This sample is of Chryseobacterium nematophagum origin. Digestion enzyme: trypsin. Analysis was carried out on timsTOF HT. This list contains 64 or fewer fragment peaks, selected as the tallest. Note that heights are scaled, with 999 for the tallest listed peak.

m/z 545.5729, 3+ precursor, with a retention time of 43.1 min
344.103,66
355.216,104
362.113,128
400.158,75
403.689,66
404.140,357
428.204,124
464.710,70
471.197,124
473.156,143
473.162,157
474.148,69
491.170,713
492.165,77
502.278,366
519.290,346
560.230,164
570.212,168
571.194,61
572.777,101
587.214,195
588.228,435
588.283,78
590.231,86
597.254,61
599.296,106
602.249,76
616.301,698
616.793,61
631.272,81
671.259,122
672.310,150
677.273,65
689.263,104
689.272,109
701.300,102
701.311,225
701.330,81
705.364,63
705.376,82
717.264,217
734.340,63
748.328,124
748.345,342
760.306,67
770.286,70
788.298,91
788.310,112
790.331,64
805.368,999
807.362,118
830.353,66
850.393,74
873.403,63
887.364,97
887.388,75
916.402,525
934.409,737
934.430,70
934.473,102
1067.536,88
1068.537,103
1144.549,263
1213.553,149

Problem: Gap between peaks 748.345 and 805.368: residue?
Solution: The peaks are 57.023 apart, matching glycine (G) with residue mass 57.021.

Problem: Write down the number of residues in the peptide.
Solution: A total of 14 residues.

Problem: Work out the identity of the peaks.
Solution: y3 (355.216) | y4 (502.278) | y6 (748.345) | y7 (805.368) | y8 (934.409) | y10 (1144.549) | y10^2 (572.777) | y11^2 (616.301) | b3 (404.140) | b4 (491.170) | b5 (588.228) | b6 (701.311) | b7 (830.353) | b8 (887.364) | y5-18 (599.296) | y8-18 (916.402) | y11-18 (1213.553) | b4-18 (473.162) | b5-18 (570.212) | a5 (560.230) | DFHA internal (471.197)

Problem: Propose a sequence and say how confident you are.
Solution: C[+57.0215]GWSPLEGMDFHAK (confidence 99%)

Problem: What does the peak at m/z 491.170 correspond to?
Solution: What appears at m/z 491.170 is b4, namely the first 4 residues (CGWS), charge 1+.

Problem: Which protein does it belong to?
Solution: Dihydroorotase (D1632_04450, A0A3M7LFV7), residues 400 to 413; it is shared, with other genes numbering 1.

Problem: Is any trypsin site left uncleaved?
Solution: It has none.